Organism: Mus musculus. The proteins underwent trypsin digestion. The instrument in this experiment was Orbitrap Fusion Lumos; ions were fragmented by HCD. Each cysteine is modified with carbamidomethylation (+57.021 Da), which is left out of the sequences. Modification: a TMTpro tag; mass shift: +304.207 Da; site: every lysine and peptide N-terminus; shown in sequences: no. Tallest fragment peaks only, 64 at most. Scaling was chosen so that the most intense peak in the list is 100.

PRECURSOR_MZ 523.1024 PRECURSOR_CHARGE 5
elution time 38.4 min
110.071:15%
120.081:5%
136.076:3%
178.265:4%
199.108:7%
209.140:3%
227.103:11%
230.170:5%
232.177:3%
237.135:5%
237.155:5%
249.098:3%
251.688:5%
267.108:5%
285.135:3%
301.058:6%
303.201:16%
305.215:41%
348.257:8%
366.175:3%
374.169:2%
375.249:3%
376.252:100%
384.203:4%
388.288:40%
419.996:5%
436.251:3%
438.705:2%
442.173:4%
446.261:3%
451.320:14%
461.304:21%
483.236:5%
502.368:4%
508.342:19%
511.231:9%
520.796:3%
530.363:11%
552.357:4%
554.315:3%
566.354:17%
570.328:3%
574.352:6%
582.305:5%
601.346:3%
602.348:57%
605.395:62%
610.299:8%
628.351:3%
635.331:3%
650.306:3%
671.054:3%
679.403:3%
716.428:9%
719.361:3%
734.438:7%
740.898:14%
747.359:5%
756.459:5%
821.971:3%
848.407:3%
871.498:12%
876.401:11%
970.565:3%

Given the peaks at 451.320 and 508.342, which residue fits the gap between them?
Between the peaks lies a gap of 57.022, matching glycine (G), for which the residue mass is 57.021.

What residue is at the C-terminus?
Lysine, K.

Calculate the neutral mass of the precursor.
Computed: 2610.476 Da. Method: (m/z − 1.00728) × 5.

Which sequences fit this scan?
APEPKPEFHVHEPGK [almost certain]

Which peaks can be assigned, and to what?
110.071 Imm-H
120.081 Imm-F
199.108 PE-CO internal
209.140 HV-CO internal
227.103 PE internal
237.135 HV internal
249.098 HE-H2O internal
267.108 HE internal
285.135 FH internal
303.201 y3++
305.215 whole tag
348.257 a1
366.175 VHE internal
374.169 PEF internal
376.252 b1
384.203 FHV internal
436.251 y5++
451.320 y1
502.368 PK-CO internal
508.342 y2
511.231 PEFH internal
530.363 PK internal
554.315 y7++
566.354 b5++
574.352 a3
602.348 b3
605.395 y3
610.299 PEFHV internal
679.403 b7++
716.428 y4-H2O
734.438 y4
740.898 y10++
747.359 PEFHVH internal
756.459 PEPK internal
871.498 y5
970.565 y6